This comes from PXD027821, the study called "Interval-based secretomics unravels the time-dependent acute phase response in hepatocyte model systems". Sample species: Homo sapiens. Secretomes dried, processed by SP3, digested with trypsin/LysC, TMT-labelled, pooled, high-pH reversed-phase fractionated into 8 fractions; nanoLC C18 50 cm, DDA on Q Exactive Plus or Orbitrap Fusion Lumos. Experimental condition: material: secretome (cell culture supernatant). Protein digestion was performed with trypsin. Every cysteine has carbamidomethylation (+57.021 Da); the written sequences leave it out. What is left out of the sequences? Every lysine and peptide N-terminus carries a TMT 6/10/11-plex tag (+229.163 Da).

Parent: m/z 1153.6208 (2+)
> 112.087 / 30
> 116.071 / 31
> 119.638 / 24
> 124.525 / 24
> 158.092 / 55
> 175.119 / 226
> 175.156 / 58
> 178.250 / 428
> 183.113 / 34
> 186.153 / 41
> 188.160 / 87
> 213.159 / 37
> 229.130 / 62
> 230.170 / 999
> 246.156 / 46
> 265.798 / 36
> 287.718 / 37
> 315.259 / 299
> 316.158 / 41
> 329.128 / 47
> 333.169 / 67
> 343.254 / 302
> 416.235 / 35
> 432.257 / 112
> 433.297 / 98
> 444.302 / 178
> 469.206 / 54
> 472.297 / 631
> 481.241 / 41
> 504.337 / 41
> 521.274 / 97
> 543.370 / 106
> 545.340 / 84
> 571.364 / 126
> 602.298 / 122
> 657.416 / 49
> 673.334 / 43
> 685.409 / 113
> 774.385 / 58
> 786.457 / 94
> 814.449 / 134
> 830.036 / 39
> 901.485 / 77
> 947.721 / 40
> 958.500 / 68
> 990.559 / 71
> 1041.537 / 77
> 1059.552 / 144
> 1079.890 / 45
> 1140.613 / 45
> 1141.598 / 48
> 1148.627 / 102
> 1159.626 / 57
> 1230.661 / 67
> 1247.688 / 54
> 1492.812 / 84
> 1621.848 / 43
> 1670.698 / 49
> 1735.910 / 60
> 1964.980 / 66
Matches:
- IEVNESGTVASSSTAVIVSAR - 99%
Chemical formula: C94[13C]4H169N26[15N]O36
Error: -2.5 ppm
Explained intensity: 71%
Bonds covered: 14 of 20
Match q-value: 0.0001
Protein: Plasminogen activator inhibitor 1 (SERPINE1, P05121)
Protein positions: 349-369
Protein's organism: Homo sapiens
Precursor neutral mass: 2305.227 Da
Stretches of unproven order: A10-S11, S12-V16, V18-S19
Fragment assignments:
230.170  intact tag
472.297  b(2)
343.254  b(1)
315.259  a(1)
175.119  y(1)
444.302  a(2)
1059.552  b(8)
814.449  b(5)
571.364  b(3)
685.409  b(4)
432.257  y(4)
543.370  a(3)
1148.627  y(12)
786.457  a(5)
545.340  y(5)
1492.812  y(16)
901.485  b(6)
1041.537  b(8)-18
990.559  y(10)
958.500  b(7)
1230.661  y(13)-17
229.130  y(2)-17
158.092  y(1)-17
1247.688  y(13)
657.416  a(4)
1141.598  b(9)-17
246.156  y(2)
1140.613  b(9)-18
1621.848  y(17)
316.158  y(3)-17
213.159  internal-VI
112.087  immonium R-17